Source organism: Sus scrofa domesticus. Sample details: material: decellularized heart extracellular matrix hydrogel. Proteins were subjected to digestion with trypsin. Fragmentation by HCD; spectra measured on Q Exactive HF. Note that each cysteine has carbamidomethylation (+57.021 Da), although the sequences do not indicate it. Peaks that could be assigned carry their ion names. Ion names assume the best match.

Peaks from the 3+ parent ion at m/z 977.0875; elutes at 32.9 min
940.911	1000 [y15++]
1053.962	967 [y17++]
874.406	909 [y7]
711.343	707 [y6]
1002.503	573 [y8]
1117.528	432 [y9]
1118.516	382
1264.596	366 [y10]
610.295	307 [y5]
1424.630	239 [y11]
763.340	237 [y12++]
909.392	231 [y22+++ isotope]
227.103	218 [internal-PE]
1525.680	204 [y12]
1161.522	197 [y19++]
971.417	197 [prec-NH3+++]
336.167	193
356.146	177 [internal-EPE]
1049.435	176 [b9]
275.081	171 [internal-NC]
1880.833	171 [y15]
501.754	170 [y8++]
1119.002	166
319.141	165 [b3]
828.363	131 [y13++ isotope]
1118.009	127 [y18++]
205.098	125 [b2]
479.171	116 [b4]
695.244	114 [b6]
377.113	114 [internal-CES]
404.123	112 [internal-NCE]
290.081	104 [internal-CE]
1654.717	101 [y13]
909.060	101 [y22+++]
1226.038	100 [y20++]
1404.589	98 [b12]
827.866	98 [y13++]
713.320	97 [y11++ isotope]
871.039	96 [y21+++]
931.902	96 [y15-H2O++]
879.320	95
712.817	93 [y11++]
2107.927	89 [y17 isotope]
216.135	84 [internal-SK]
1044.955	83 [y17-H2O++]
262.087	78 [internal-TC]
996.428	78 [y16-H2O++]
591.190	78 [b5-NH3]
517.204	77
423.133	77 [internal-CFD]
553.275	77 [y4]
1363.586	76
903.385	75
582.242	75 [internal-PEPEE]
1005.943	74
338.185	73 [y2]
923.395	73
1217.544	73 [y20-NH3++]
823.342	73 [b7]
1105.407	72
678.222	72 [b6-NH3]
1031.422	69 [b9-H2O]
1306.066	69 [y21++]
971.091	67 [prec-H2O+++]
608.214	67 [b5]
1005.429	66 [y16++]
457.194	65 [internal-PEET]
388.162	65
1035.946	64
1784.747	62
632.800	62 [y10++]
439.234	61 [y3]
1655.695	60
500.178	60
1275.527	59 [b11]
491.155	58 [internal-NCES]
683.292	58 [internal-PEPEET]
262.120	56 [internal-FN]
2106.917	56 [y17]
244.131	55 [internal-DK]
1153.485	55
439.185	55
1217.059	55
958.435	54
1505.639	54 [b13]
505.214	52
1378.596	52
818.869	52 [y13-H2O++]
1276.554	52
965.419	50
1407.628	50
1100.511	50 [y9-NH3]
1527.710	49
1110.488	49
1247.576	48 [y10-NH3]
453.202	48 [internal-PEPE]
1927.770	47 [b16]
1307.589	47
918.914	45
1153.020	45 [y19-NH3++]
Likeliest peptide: GFNCESKPEPEETCFDKYTGNTYR - 99%
PTMs: only the fixed ones; Molecular formula: C125H181N33O45S2; Calculated mass: 2928.2331 Da; Precursor error: +2.6 ppm; Explained intensity: 84%; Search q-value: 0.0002; Order taken from the database: G1-F2, P10-E11, Y23-R24